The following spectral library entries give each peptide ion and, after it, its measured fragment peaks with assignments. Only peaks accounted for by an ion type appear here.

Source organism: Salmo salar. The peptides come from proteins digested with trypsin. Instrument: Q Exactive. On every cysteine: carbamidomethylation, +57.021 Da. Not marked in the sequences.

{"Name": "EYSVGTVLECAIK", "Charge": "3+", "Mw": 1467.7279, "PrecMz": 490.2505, "peaks": [[260.197, 21, "y2"], [265.117, 40, "a2"], [293.113, 34, "b2"], [331.234, 18, "y3"], [343.107, 29, "ECA-H2O internal"], [361.118, 34, "ECA internal"], [367.197, 6, "y6++"], [403.163, 13, "LEC internal"], [461.202, 22, "b4-H2O"], [518.227, 4, "b5-H2O"], [602.297, 28, "y5-H2O"], [619.266, 14, "b6-H2O"], [620.306, 77, "y5"], [733.390, 100, "y6"], [832.462, 9, "y7"]]}
Est. probability: 0.99

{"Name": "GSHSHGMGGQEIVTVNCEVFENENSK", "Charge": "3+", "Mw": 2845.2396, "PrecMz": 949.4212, "peaks": [[173.128, 3, "VT-CO internal"], [201.122, 3, "VT internal"], [277.120, 2, "FE internal"], [348.186, 11, "y3"], [389.148, 5, "CEV internal"], [404.123, 4, "NCE internal"], [459.212, 4, "y4-H2O"], [468.689, 17, "b10++"], [477.228, 13, "y4"], [506.210, 4, "b5"], [524.699, 5, "b11-NH3++"], [533.212, 100, "b11++"], [563.231, 4, "b6"], [580.743, 4, "b12-H2O++"], [589.754, 35, "b12++"], [639.291, 12, "b13++"], [680.805, 22, "b14-H2O++"], [689.815, 5, "b14++"], [694.273, 5, "b7"], [720.321, 4, "y6"], [808.315, 4, "b9"], [867.394, 27, "y7"], [936.374, 12, "b10"], [1065.415, 27, "b11"], [1095.504, 12, "y9"], [1178.506, 17, "b12"], [1255.540, 4, "y10"], [1277.570, 7, "b13"]]}
Est. probability: 0.99

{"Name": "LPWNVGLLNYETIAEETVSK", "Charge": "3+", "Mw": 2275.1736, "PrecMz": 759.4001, "peaks": [[159.091, 6, "immonium W"], [183.149, 6, "a2"], [201.087, 13, "AE internal"], [216.134, 7, "y2-H2O"], [228.134, 11, "LN internal"], [234.144, 29, "y2"], [250.118, 10, "NY-CO internal"], [278.113, 6, "NY internal"], [284.139, 9, "PW internal"], [293.113, 10, "YE internal"], [330.129, 6, "AEE internal"], [333.212, 13, "y3"], [397.218, 4, "b3"], [398.182, 23, "PWN internal"], [431.175, 8, "AEET internal"], [434.261, 23, "y4"], [497.248, 19, "PWNV internal"], [511.265, 10, "b4"], [554.270, 6, "PWNVG internal"], [563.304, 21, "y5"], [582.337, 6, "a5"], [610.332, 14, "b5"], [639.361, 6, "a6"], [650.328, 12, "b6-NH3"], [667.356, 23, "b6"], [674.333, 4, "y6-H2O"], [692.346, 39, "y6"], [745.369, 7, "y7-H2O"], [752.442, 11, "a7"], [763.386, 100, "y7"], [780.439, 37, "b7"], [876.472, 34, "y8"], [893.525, 15, "b8"], [977.515, 42, "y9"], [990.537, 13, "b9-NH3"], [1007.570, 31, "b9"], [1088.546, 7, "y10-H2O"], [1106.557, 12, "y10"], [1153.607, 5, "b10-NH3"], [1170.625, 5, "b10"], [1382.712, 8, "b12-H2O"], [1383.708, 11, "b12-NH3"]]}
Est. probability: 0.99

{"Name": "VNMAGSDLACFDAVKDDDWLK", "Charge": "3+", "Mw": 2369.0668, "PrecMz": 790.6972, "peaks": [[159.092, 29, "immonium W"], [186.123, 14, "a2"], [197.092, 21, "b2-NH3"], [214.119, 100, "b2"], [246.091, 11, "NM internal"], [260.197, 12, "y2"], [317.128, 4, "NMA internal"], [328.132, 15, "b3-NH3"], [331.124, 13, "AGSD internal"], [345.158, 24, "b3"], [423.135, 9, "CFD internal"], [446.276, 19, "y3"], [474.182, 7, "KDDD internal"], [494.171, 4, "ACFD internal"], [561.302, 11, "y4"], [676.330, 17, "y5"], [756.343, 15, "y12++"], [773.340, 24, "y6-H2O"], [848.408, 11, "y14++"], [919.456, 33, "y7"], [1013.459, 14, "y18++"], [1018.523, 13, "y8"], [1089.564, 17, "y9"], [1204.585, 19, "y10"], [1351.666, 18, "y11"], [1511.684, 20, "y12"], [1582.717, 14, "y13"]]}
Est. probability: 0.99

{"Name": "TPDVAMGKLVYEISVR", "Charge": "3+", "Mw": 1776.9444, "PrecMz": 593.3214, "peaks": [[171.113, 21, "a2"], [175.119, 22, "y1"], [186.124, 30, "GK internal"], [199.108, 14, "b2"], [213.087, 34, "PD internal"], [293.113, 8, "YE internal"], [312.155, 14, "PDV internal"], [314.135, 26, "b3"], [317.164, 7, "MGK internal"], [361.219, 15, "y3"], [383.194, 9, "PDVA internal"], [385.209, 14, "a4"], [413.203, 8, "b4"], [474.304, 33, "y4"], [484.243, 9, "b5"], [582.343, 7, "y10++"], [585.336, 3, "y5-H2O"], [603.348, 34, "y5"], [683.380, 8, "y12++"], [732.910, 4, "y13++"], [766.409, 100, "y6"], [790.424, 10, "y14++"], [800.403, 4, "b8"], [865.479, 63, "y7"], [978.562, 53, "y8"], [1106.662, 4, "y9"], [1163.686, 17, "y10"], [1294.720, 8, "y11"], [1365.762, 4, "y12"]]}
Est. probability: 0.99